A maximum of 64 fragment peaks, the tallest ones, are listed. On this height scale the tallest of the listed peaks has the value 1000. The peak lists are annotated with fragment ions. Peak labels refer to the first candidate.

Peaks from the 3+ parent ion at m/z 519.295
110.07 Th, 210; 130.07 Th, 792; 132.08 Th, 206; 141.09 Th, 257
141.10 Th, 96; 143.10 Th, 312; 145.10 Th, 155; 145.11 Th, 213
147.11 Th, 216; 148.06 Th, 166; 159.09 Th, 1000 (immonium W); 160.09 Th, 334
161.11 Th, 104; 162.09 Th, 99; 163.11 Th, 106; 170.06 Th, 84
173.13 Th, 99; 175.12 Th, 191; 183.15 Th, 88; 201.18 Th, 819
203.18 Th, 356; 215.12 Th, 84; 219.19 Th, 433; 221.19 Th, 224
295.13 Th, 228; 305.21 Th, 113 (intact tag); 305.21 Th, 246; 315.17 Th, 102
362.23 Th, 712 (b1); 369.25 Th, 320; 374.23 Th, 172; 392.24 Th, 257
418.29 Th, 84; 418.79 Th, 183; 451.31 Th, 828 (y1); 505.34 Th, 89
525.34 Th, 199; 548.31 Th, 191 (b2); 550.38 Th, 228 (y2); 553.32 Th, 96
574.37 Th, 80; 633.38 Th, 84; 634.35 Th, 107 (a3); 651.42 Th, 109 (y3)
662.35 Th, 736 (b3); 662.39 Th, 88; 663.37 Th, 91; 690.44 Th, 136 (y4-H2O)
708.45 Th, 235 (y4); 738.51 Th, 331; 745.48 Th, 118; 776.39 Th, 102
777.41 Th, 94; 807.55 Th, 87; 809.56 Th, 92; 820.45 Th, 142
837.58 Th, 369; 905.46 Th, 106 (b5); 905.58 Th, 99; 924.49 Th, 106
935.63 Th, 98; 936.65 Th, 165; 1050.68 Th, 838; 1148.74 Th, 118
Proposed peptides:
  [+304.2054]-GWNWGTVK[+304.2054] [very strong]
Monoisotopic mass: 1554.8768 Da; Bond coverage: 7 of 7; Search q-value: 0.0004; Protein: FACT complex subunit SSRP1 (Ssrp1, Q08943); Taxon: Mus musculus; Residues the ladder does not order: none

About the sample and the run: The sample was prepared from Mus musculus. The sample: material: cultured fibroblast cells; time: 24 h treatment; medium: DMEM with 10% fetal bovine serum; mixed in run: normal NIH-3T3 and Ras-transformed NIH-3T3 cells treated with vehicle (DMSO), geldanamycin, PU-H71 or pochoxime A. The peptides come from proteins digested with trypsin. The measurements were made on TripleTOF 5600.